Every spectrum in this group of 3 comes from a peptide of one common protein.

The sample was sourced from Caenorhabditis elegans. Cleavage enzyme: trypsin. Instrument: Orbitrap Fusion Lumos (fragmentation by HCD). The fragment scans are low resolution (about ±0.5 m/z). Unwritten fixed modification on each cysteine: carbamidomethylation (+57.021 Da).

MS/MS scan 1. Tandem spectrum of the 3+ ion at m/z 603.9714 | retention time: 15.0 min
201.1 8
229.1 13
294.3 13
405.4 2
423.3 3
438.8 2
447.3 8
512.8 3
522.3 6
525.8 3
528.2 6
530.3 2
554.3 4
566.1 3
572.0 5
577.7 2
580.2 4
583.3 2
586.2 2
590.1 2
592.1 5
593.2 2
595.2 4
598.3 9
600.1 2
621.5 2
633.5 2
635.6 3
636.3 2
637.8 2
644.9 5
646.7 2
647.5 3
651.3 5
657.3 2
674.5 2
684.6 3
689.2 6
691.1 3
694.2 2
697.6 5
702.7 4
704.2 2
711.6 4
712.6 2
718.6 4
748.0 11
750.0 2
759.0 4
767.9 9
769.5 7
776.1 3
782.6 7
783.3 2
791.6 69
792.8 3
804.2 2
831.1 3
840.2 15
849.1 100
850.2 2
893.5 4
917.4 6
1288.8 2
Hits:
#1 IDSTTRAGDNKEVEFK, high, 99%
Assigned peaks: 849.1 y15^2; 791.6 y14^2; 840.2 y15-H2O^2 or y15-NH3^2; 294.3 y2; 229.1 b2; 748.0 y13^2; 598.3 parent-H2O^3; 201.1 a2; 447.3 y7^2; 917.4 b9; 522.3 y4; 644.9 b12^2; 651.3 y5; 759.0 b14^2; 580.2 b11^2; 893.5 y7; 423.3 y3; 657.3 b6-NH3

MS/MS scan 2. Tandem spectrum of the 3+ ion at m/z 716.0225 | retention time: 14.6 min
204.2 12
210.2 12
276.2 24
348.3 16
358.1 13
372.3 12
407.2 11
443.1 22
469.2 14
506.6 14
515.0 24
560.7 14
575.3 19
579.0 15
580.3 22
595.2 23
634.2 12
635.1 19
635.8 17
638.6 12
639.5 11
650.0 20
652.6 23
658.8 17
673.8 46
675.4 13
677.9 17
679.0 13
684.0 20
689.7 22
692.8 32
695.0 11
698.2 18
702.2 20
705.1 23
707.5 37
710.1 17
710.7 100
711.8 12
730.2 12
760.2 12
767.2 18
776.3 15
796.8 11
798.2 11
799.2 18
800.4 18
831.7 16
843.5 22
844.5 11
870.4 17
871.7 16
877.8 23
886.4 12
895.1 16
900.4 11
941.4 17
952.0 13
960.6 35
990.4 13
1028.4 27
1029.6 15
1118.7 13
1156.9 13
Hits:
#1 AGDNKEVEFKSAASHNIGSGK, high, 99%
Assigned peaks: 692.8 y20^3; 1028.4 y11; 515.0 y11^2; 652.6 y13^2; 843.5 b16^2 or b8; 575.3 y6; 799.2 y8; 870.4 y9; 941.4 y10; 348.3 y4; 895.1 y17^2; 1029.6 y11 M+1; 579.0 y12^2; 469.2 b5-NH3; 952.0 y18^2; 358.1 b4; 990.4 b9; 1118.7 b10; 204.2 y2

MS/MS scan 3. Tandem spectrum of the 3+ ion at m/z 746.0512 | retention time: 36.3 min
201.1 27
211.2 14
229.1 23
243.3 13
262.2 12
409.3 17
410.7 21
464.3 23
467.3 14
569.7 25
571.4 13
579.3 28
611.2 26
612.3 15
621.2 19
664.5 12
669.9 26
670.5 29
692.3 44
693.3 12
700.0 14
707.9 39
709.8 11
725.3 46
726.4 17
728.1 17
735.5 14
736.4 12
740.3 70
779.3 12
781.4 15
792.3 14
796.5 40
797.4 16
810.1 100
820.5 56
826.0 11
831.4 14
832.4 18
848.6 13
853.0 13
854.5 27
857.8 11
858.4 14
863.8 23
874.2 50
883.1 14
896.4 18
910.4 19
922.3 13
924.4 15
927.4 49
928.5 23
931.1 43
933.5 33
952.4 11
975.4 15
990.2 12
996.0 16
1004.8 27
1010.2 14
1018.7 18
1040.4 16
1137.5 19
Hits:
#1 DLFNKGYNFGFLKIDSTTR, high, 99%
Assigned peaks: 810.1 y14^2; 740.3 parent-H2O^3; 820.5 y7; 874.2 y15^2; 692.3 y6; 931.1 y16^2; 707.9 y18^3; 933.5 y8; 579.3 y5; 201.1 a2; 1004.8 y17^2; 569.7 y10^2 or b10-H2O^2; 229.1 b2; 464.3 y4; 410.7 y7^2 or b7-H2O^2; 1137.5 y10; 924.4 a8; 781.4 y13^2; 700.0 y12^2 or b12-H2O^2; 467.3 y8^2 or y12^3; 693.3 y6 M+1; 952.4 b8

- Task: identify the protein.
  Probable voltage-dependent anion-selective channel (vdac-1, Q21752).

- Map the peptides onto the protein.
  DLFNKGYNFGFLKIDSTTR (15-33), IDSTTRAGDNKEVEFK (28-43), AGDNKEVEFKSAASHNIGSGK (34-54).

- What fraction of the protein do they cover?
  40 out of 283 residues (14%).